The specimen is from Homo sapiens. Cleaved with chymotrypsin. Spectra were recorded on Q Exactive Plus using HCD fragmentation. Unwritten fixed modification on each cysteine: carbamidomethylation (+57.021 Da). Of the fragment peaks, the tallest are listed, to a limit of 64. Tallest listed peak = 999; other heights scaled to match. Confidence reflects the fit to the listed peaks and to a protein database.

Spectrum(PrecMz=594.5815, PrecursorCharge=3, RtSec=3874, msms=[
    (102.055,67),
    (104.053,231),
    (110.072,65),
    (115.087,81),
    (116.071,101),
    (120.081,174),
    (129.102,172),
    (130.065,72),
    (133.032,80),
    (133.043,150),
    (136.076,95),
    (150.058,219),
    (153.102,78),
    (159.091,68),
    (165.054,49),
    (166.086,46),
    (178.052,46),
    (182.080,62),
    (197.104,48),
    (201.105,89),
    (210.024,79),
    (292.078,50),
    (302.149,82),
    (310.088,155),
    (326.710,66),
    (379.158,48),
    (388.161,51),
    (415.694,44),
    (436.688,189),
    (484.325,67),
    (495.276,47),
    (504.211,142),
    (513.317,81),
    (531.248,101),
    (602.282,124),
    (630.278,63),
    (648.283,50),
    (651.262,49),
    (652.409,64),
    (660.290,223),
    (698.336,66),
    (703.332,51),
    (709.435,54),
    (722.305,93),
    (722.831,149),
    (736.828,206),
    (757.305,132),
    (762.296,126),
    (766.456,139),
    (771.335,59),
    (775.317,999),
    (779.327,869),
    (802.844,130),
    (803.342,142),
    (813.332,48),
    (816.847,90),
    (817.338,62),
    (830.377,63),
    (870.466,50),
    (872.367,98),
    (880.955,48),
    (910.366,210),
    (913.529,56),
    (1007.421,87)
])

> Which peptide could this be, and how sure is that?
GRMWEDPMGARGQCM (very strong, 99%)

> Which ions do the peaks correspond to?
102.06 = immonium E | 104.05 = immonium M | 133.04 = immonium C(cam) | 150.06 = y(1) | 159.09 = immonium W | 197.10 = b(2)-NH3 | 292.08 = y(2)-H2O | 310.09 = y(2) | 379.16 = b(6)-H2O++ | 388.16 = b(6)++ | 436.69 = b(7)++ | 504.21 = y(9)++ | 531.25 = b(4) | 651.26 = y(5) | 660.29 = b(5) | 722.31 = y(6) | 736.83 = b(13)++ | 757.31 = b(6)-H2O | 762.30 = y(7)-NH3 | 775.32 = b(6) | 779.33 = y(7) | 816.85 = b(14)++ | 872.37 = b(7) | 910.37 = y(8) | 1007.42 = y(9)

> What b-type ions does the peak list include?
b4, b5, b6, b7, b13 and b14.

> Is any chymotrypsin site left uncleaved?
Total missed: 1 (after W4).

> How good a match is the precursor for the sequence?
By calculation the m/z is 594.5828, which means an error of -2.2 ppm.

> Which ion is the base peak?
m/z 775.317 corresponds to b(6), i.e. the first 6 residues (GRMWED), charge 1+.